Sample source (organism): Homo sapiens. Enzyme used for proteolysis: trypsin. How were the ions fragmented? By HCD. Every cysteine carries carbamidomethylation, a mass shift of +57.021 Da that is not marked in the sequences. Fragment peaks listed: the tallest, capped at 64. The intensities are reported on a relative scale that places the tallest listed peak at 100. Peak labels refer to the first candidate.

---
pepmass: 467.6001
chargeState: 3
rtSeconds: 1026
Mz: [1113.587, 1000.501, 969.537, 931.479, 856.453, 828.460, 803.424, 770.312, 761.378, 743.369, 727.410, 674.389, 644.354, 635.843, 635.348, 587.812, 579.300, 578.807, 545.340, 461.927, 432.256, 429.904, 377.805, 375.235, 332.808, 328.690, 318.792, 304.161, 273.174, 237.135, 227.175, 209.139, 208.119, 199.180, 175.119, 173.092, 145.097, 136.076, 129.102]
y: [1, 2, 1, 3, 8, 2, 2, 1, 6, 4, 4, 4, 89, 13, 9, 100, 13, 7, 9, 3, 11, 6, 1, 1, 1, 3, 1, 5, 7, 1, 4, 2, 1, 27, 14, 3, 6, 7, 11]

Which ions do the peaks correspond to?
y1 175.119; a2 199.180; y3-NH3++ 208.119; b2 227.175; y4++ 273.174; y2 304.161; y5-H2O++ 328.690; y10+++ 429.904; y3 432.256; prec-NH3+++ 461.927; y4 545.340; y9-H2O++ 578.807; y9-NH3++ 579.300; y9++ 587.812; y10-H2O++ 635.348; y10-NH3++ 635.843; y10++ 644.354; b6 727.410; y6 803.424; a7 828.460; b7 856.453; y7 931.479; b8 969.537

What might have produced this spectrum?
LLSRQEELKER (prob. 0.99)